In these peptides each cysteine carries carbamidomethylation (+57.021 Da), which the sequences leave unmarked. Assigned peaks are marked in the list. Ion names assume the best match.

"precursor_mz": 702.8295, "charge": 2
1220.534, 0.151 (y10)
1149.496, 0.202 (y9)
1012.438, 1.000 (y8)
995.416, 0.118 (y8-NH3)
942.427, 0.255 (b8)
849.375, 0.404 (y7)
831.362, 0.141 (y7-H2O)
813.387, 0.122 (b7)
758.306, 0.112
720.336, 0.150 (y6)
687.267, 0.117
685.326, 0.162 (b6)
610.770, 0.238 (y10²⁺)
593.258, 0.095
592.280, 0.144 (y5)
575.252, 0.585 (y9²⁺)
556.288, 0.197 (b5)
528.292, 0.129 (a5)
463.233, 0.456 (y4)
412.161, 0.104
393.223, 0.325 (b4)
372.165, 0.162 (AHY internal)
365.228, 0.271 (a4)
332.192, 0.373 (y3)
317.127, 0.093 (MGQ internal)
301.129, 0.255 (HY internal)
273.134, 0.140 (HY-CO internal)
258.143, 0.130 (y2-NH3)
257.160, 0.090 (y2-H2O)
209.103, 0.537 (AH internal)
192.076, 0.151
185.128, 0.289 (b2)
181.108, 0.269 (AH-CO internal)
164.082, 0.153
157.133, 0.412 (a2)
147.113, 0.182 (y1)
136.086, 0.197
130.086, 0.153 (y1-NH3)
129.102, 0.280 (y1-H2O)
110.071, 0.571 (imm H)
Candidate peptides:
  AIAHYEQQ(deam)MGQK [almost certain]
Error: -4.2 ppm
Bond coverage: 9 of 11
Stretches of unproven order: A1-I2, G10-Q11

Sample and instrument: Sample species: Homo sapiens. Protease: trypsin. Peptides were fragmented with HCD.